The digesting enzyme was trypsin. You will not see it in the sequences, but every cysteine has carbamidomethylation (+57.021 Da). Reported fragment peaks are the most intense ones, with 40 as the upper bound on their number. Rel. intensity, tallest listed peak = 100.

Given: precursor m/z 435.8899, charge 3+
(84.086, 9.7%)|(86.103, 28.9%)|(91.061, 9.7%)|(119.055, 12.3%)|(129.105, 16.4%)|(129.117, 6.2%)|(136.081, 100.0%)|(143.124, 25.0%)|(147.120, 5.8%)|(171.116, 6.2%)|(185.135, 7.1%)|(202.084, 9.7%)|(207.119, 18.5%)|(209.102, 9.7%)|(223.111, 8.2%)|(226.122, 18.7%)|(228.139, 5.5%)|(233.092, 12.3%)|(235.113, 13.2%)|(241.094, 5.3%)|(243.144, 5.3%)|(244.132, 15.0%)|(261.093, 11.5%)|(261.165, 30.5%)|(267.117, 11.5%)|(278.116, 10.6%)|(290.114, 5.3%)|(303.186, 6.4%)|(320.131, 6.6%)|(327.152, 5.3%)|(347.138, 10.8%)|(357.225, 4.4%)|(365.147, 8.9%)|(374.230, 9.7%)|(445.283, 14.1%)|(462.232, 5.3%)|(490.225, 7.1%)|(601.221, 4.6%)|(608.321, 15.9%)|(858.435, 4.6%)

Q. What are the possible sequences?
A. GLYNSYYALNK (confidence 99%)

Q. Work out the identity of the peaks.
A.
ion	m/z
y2	261.165
a2	143.124
y1-H2O	129.105
y5	608.321
y2-NH3	244.132
y4	445.283
int. YNS-H2O	347.138
y3	374.230
int. YNS	365.147
b2	171.116
y2-H2O	243.144
int. YALN	462.232
y7	858.435
y3-NH3	357.225

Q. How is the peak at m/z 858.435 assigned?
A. mz=858.435; ion=y7; description=the last 7 residues (SYYALNK), charge 1+

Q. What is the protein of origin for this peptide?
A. Outer membrane protein (HK440_04060, A0AAE7AR21, Helicobacter pylori), residues 621 to 631 (shared; other genes: 6).